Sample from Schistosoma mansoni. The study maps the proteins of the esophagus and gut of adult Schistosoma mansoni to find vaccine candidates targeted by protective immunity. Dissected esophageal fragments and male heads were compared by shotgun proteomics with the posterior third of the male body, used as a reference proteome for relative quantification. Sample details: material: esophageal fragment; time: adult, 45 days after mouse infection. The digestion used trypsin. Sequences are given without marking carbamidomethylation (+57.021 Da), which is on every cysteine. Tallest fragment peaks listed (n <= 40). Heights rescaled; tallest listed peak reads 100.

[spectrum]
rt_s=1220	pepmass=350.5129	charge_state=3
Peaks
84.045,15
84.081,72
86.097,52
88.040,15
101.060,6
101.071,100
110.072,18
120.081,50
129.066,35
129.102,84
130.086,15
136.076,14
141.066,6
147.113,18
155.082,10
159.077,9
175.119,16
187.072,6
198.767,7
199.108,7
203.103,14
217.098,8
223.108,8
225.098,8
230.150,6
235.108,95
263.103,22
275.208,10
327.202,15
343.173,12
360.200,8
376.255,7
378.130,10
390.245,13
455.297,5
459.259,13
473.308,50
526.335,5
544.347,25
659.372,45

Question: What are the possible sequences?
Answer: GADFDAPTKK
Match confidence: 0.99

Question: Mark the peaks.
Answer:
- imm K-NH3, 84.081
- imm D, 88.040
- a_2, 101.071
- imm F, 120.081
- b_2, 129.066
- y_1-H2O, 129.102
- y_1-NH3, 130.086
- y_1, 147.113
- y_2, 275.208
- int(PTK), 327.202
- y_3, 376.255
- int(DFD), 378.130
- y_4-H2O, 455.297
- y_4, 473.308
- y_5-H2O, 526.335
- y_5, 544.347
- y_6, 659.372

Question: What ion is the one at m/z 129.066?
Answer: The peak at m/z 129.066 belongs to b_2, i.e. the first 2 residues (GA), charge 1+.

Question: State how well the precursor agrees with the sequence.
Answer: The theoretical value, m/z 350.5136, yields a relative error of -2.0 ppm.

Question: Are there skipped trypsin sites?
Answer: The sequence shows 1: after K9.